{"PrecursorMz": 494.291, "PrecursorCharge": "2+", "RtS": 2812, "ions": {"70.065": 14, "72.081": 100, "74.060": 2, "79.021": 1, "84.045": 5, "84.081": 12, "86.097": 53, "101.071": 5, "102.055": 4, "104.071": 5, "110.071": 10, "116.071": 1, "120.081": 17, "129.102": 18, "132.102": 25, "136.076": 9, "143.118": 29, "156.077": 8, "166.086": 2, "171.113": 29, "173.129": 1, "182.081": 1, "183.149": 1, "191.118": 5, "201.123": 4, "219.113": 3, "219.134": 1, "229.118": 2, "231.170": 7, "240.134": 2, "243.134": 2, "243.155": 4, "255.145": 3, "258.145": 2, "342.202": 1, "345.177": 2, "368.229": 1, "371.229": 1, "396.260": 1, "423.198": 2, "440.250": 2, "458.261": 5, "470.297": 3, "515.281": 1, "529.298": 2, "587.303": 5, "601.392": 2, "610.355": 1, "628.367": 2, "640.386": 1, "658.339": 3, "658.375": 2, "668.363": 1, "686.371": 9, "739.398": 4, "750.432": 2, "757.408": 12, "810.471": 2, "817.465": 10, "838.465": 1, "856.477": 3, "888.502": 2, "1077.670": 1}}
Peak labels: 132.10 (y(1)) | 231.17 (y(2)) | 601.39 (y(5)) | 817.47 (y(7)) | 888.50 (y(8)) | 171.11 (b(2)) | 258.15 (b(3)) | 515.28 (b(5)) | 628.37 (b(6)) | 757.41 (b(7)) | 856.48 (b(8)) | 342.20 (y(3)-H2O) | 240.13 (b(3)-H2O) | 610.36 (b(6)-H2O) | 739.40 (b(7)-H2O) | 838.47 (b(8)-H2O) | 143.12 (a(2)) | 201.12 (internal EV-CO) | 229.12 (internal EV) | 243.13 (internal IE) | 345.18 (internal SEK) | 371.23 (internal EKI) | 458.26 (internal SEKI) | 470.30 (internal KIEV) | 72.08 (V immonium) | 84.05 (E-H2O immonium) | 84.08 (K-NH3 immonium) | 86.10 (L/I immonium) | 102.06 (E immonium)
Plausible peptides:
1. VASEKIEVL	0.99
Modifications: none; Elemental formula: C44H78N10O15; Calculated monoisotopic mass: 986.5648 Da; Matched intensity: 69%; Backbone bonds with an ion: 8 of 8; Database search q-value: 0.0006; From protein: Endoplasmic reticulum aminopeptidase 2 (ERAP2, Q6P179)

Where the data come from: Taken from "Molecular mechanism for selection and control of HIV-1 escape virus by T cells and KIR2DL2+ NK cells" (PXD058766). The study's record names Homo sapiens and Human immunodeficiency virus 1. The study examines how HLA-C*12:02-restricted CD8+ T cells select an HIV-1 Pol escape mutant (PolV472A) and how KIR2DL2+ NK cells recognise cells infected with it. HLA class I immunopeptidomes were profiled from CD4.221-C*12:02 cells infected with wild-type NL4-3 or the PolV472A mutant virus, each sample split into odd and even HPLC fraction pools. The sample: strain: CD4.221-C*12:02; material: B lymphoblastoid cells; treatment: HIV-1 NL4-3 PolV472A infection; genotype: virus Pol V472A mutant; time: 3 days post infection; extract: HLA class I peptides (W6/32 immunoprecipitation); fraction: odd fraction pool. Prep note: protease digestion skipped. The instrument was Q Exactive HF.